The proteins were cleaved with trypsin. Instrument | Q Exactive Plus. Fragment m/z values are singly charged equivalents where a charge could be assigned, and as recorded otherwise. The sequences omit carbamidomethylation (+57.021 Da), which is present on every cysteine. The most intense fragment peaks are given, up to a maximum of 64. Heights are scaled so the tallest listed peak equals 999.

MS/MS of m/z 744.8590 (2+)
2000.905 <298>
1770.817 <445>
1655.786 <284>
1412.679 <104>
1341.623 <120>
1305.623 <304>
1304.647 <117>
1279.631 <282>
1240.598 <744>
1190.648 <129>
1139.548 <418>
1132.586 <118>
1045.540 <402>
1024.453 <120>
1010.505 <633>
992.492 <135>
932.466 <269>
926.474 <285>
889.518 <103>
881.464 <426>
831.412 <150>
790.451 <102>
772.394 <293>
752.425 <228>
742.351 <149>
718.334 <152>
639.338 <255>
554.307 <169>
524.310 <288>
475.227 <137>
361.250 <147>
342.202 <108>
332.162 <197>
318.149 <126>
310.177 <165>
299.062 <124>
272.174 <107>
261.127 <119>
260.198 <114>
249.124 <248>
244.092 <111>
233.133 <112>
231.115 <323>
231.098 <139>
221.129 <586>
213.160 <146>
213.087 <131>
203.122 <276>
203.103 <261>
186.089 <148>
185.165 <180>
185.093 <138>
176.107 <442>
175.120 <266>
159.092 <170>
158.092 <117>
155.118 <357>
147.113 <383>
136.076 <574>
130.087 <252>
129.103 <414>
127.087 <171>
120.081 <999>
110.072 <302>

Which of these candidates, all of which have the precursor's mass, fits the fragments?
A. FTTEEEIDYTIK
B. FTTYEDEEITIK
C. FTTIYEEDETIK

Candidate A, FTTEEEIDYTIK.

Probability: 99%
Assigned peaks: 120.081 = imm(F); 129.103 = y1-H2O; 130.087 = y1-NH3; 136.076 = imm(Y); 147.113 = y1; 185.093 = internal-TT-H2O; 203.103 = internal-TT; 213.087 = internal-TE-H2O; 221.129 = a2; 231.098 = internal-TE; 231.115 = b2-H2O; 249.124 = b2; 260.198 = y2; 332.162 = b3-H2O; 361.250 = y3; 524.310 = y4; 639.338 = y5; 752.425 = y6; 881.464 = y7; 992.492 = y8-H2O; 1010.505 = y8; 1139.548 = y9; 1240.598 = y10